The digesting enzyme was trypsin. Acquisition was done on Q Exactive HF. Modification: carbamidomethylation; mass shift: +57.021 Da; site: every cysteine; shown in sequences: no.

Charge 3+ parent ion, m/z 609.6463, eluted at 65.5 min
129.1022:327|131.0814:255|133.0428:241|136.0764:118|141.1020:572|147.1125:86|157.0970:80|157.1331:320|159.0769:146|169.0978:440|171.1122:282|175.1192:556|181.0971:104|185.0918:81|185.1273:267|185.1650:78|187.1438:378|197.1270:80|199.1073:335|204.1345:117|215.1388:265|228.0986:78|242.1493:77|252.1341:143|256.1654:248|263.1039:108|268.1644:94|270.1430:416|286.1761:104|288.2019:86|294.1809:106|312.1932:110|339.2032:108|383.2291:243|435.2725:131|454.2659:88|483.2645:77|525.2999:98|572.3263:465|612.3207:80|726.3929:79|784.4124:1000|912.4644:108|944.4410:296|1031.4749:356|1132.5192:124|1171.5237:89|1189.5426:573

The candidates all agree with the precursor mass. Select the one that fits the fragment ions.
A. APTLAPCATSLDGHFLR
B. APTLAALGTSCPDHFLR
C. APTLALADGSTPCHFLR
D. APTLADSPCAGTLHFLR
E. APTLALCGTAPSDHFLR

Candidate B: APTLAALGTSCPDHFLR.

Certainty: 0.99
Marked peaks:
mz,ion
131.0814,int(GT-CO)
133.0428,Imm-C(cam)
141.1020,a_2
157.1331,int(LA-CO)
159.0769,int(GT)
169.0978,b_2
171.1122,int(LG)
175.1192,y_1
181.0971,int(PT-H2O)
185.1273,int(LA)
187.1438,int(TL-CO)
197.1270,int(TL-H2O)
199.1073,int(PT)
215.1388,int(TL)
242.1493,a_3
252.1341,b_3-H2O
256.1654,int(LAA)
268.1644,int(TLA-H2O)
270.1430,b_3
286.1761,int(TLA)
288.2019,y_2
294.1809,int(PTL-H2O)
312.1932,int(PTL)
383.2291,b_4
435.2725,y_3
454.2659,b_5
525.2999,b_6
572.3263,y_4
784.4124,y_6
944.4410,y_7
1031.4749,y_8
1132.5192,y_9
1171.5237,y_10-H2O
1189.5426,y_10